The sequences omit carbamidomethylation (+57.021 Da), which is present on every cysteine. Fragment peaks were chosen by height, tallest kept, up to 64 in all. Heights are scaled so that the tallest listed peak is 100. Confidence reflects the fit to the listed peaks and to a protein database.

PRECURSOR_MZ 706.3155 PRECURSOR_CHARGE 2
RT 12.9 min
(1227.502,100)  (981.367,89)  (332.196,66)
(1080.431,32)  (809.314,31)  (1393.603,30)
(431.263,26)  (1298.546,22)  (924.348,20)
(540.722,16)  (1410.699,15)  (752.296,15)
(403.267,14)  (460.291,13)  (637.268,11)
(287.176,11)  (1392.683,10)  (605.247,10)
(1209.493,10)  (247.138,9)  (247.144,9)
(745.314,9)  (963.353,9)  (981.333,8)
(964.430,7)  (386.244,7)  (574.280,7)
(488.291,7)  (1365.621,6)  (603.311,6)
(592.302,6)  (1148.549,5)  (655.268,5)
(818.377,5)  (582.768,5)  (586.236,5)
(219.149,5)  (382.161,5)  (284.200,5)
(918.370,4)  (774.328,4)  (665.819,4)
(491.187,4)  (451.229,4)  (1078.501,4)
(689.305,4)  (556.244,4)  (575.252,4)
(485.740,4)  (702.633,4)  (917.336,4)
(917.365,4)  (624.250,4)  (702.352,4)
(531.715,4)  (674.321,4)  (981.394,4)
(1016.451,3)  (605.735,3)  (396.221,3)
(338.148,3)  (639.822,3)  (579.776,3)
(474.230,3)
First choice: IAFVGDGDNNM(ox)SR (high, 99%)
Modified residues: oxidation on M11
Elemental formula: C57H90N18O22S
Theoretical neutral mass: 1410.6198 Da
Error: -2.4 ppm
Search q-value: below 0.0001
Organism: Akkermansia muciniphila
Observed mass: 1410.616 Da
Stretches of unproven order: N9-R13
Annotation:
1227.502,y(11)
981.367,y(9)
332.196,b(3)
1080.431,y(10)
809.314,y(7)
431.263,b(4)
1298.546,y(12)
924.348,y(8)
540.722,y(10)^2
752.296,y(6)
403.267,a(4)
460.291,a(5)
637.268,y(5)
605.247,y(11)-H2O^2
1209.493,y(11)-H2O
247.144,int FV
963.353,y(9)-H2O
488.291,b(5)
603.311,b(6)
219.149,int FV-CO
491.187,y(9)^2
917.365,y(9)-CH4SO
531.715,y(10)-H2O^2
674.321,prec-CH4SO^2
605.735,y(11)-NH3^2

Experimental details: Material from Akkermansia muciniphila ATCC BAA-835 was analysed. Recorded for this sample: strain: ATCC BAA-835; treatment: monoculture; medium: BHI base medium; material: cell pellet; time: 24 h. Proteolysis: trypsin. Instrument for these spectra: timsTOF Pro.